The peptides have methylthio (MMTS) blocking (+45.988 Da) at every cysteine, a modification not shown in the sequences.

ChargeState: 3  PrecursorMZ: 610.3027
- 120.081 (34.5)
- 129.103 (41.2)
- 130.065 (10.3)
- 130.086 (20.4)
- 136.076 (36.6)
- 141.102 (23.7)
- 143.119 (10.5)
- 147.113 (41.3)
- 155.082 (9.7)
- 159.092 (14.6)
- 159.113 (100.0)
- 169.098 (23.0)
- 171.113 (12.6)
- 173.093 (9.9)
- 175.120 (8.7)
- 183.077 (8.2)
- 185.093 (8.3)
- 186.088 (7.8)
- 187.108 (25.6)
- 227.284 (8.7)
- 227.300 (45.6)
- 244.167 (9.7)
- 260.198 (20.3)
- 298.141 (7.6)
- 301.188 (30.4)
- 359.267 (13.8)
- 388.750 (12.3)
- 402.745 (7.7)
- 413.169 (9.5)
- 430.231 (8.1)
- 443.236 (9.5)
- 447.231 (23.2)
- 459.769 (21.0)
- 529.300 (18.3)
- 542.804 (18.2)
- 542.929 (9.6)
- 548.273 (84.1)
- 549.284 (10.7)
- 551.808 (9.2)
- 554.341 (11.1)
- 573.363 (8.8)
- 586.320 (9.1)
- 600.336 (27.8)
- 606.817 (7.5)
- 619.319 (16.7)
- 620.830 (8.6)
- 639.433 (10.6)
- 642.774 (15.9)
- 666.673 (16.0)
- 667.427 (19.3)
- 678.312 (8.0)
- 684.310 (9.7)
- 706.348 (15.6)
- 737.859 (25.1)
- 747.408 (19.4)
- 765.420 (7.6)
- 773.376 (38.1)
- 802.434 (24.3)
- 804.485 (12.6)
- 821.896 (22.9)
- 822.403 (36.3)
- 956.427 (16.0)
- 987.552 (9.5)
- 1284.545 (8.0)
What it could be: {"SVPAEDENGKNDVDVLK": "firm"}
Modified residues: none | Formula: C76H125N21O31 | Precursor error: +0.7 ppm | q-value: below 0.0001 | Neutral mass: 1827.886 Da | Residues whose order the peaks leave open: S1-V2, E5-N8, G9-K10, N11-D12
Assigned peaks:
- 120.081 (34.5) <?>
- 129.103 (41.2) <y1-H2O>
- 130.065 (10.3) <?>
- 130.086 (20.4) <y1-NH3>
- 136.076 (36.6) <?>
- 141.102 (23.7) <?>
- 143.119 (10.5) <?>
- 147.113 (41.3) <y1>
- 155.082 (9.7) <?>
- 159.092 (14.6) <?>
- 159.113 (100.0) <a2>
- 169.098 (23.0) <b2-H2O>
- 171.113 (12.6) <?>
- 173.093 (9.9) <?>
- 175.120 (8.7) <?>
- 183.077 (8.2) <?>
- 185.093 (8.3) <?>
- 186.088 (7.8) <?>
- 187.108 (25.6) <b2>
- 227.284 (8.7) <?>
- 227.300 (45.6) <?>
- 244.167 (9.7) <?>
- 260.198 (20.3) <y2>
- 298.141 (7.6) <internal-PAE>
- 301.188 (30.4) <?>
- 359.267 (13.8) <y3>
- 388.750 (12.3) <?>
- 402.745 (7.7) <?>
- 413.169 (9.5) <internal-PAED>
- 430.231 (8.1) <?>
- 443.236 (9.5) <?>
- 447.231 (23.2) <?>
- 459.769 (21.0) <?>
- 529.300 (18.3) <?>
- 542.804 (18.2) <?>
- 542.929 (9.6) <?>
- 548.273 (84.1) <y15+++>
- 549.284 (10.7) <?>
- 551.808 (9.2) <?>
- 554.341 (11.1) <?>
- 573.363 (8.8) <y5>
- 586.320 (9.1) <?>
- 600.336 (27.8) <?>
- 606.817 (7.5) <y11-H2O++>
- 619.319 (16.7) <?>
- 620.830 (8.6) <?>
- 639.433 (10.6) <?>
- 642.774 (15.9) <?>
- 666.673 (16.0) <?>
- 667.427 (19.3) <?>
- 678.312 (8.0) <b13++>
- 684.310 (9.7) <?>
- 706.348 (15.6) <?>
- 737.859 (25.1) <y13++>
- 747.408 (19.4) <?>
- 765.420 (7.6) <?>
- 773.376 (38.1) <y14++>
- 802.434 (24.3) <y7>
- 804.485 (12.6) <?>
- 821.896 (22.9) <y15++>
- 822.403 (36.3) <y15++ isotope>
- 956.427 (16.0) <?>
- 987.552 (9.5) <y9>
- 1284.545 (8.0) <?>

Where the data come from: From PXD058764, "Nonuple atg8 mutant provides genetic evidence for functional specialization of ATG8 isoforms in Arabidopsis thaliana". Species: Arabidopsis thaliana. Experimental condition: strain: Col-0; material: seedlings, 7-day-old; extract: streptavidin pull-down of biotinylated proteins, on-bead trypsin digest. Proteolytic enzyme: trypsin. How were the spectra acquired? On Orbitrap Exploris 480, using HCD.